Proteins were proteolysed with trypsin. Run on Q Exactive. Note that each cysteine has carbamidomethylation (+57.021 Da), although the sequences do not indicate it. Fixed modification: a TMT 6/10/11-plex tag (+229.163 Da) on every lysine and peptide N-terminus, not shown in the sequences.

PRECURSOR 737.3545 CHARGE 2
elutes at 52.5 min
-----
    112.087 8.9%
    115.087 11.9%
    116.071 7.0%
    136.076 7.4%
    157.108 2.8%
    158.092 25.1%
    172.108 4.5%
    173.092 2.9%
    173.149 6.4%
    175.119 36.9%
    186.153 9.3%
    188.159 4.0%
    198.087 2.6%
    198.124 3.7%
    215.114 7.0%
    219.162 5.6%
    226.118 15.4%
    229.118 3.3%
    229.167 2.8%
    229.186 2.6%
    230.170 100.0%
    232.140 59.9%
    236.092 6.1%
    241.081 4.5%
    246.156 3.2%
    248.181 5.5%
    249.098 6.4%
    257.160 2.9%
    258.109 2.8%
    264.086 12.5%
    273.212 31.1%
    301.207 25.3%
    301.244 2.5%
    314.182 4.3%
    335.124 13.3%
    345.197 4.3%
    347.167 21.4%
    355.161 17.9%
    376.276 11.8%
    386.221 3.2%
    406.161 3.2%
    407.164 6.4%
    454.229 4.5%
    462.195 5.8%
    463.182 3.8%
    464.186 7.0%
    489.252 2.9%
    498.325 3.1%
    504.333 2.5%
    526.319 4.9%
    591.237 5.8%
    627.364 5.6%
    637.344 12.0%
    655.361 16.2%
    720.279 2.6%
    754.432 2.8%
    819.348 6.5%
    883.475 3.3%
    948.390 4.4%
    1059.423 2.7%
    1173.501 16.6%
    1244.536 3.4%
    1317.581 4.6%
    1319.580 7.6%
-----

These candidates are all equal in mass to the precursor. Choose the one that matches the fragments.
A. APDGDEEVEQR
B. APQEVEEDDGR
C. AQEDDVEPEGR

B, namely APQEVEEDDGR. Matched b and y ions: 3 for A, 14 for B and 4 for C.

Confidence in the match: almost certain
Explained peaks: immonium R-NH3 = 112.087; y1-H2O = 157.108; y1-NH3 = 158.092; y1 = 175.119; internal PQ-CO = 198.124; y2-NH3 = 215.114; internal PQ = 226.118; internal EV = 229.118; cleaved tag = 230.170; y2 = 232.140; internal QE = 258.109; a1 = 273.212; b1 = 301.207; y3 = 347.167; internal PQE = 355.161; internal PQEV = 454.229; y4 = 462.195; a3 = 498.325; b3 = 526.319; y5 = 591.237; a4 = 627.364; b4 = 655.361; y6 = 720.279; b5 = 754.432; y7 = 819.348; b6 = 883.475; y8 = 948.390; y9-NH3 = 1059.423; y10 = 1173.501